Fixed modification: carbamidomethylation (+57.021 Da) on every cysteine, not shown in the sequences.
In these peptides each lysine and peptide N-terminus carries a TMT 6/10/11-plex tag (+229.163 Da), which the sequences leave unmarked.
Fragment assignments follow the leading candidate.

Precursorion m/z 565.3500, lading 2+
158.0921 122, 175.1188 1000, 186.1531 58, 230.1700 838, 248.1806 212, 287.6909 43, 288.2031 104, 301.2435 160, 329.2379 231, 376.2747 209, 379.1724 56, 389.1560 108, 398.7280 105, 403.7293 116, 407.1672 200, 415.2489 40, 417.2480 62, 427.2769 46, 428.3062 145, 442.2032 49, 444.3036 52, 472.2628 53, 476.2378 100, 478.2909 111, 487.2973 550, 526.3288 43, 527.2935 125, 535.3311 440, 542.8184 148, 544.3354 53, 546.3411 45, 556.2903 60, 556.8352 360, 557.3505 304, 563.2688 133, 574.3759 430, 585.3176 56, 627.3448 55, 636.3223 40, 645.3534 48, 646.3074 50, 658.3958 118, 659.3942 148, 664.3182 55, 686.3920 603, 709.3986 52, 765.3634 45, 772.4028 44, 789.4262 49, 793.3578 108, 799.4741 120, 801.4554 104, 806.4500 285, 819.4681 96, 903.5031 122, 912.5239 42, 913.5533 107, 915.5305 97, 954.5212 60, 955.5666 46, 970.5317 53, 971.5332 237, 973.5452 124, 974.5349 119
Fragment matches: 175.1188 y1 +R, 444.3036 y3 +IR, 801.4554 y6 +VEE, 329.2379 b1 +V, 428.3062 b2 +V, 557.3505 b3 +E, 686.3920 b4 +E, 799.4741 b5 +I, 955.5666 b6 +R, 478.2909 b6²⁺, 158.0921 y1-NH3, 427.2769 y3-NH3, 301.2435 a1, 658.3958 a4, 556.8352 precursor-NH3²⁺, 230.1700 whole tag
Possible sequences:
1. VVEEIRR	95%
Chemical formula: C46[13C]4H89N14[15N]O14
Calculated mass: 1128.6818 Da
Precursor mass error: +3.2 ppm
Bonds covered: 6 of 6
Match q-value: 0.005
Protein: Peroxisomal multifunctional enzyme type 2 (HSD17B4, P51659)
Position in protein: 58-64
Protein's organism: Homo sapiens
Measured neutral mass: 1128.685 Da

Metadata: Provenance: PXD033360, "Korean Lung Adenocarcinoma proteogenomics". The analysed material came from Homo sapiens. Conditions of this sample: material: lung tissue; clinical group: never-smoker lung adenocarcinoma without EGFR or ALK alteration; extract: tryptic peptides, high-pH reversed-phase fraction, global proteome; fraction: 6. Digestion protease: trypsin. Spectra were recorded on Q Exactive using HCD fragmentation.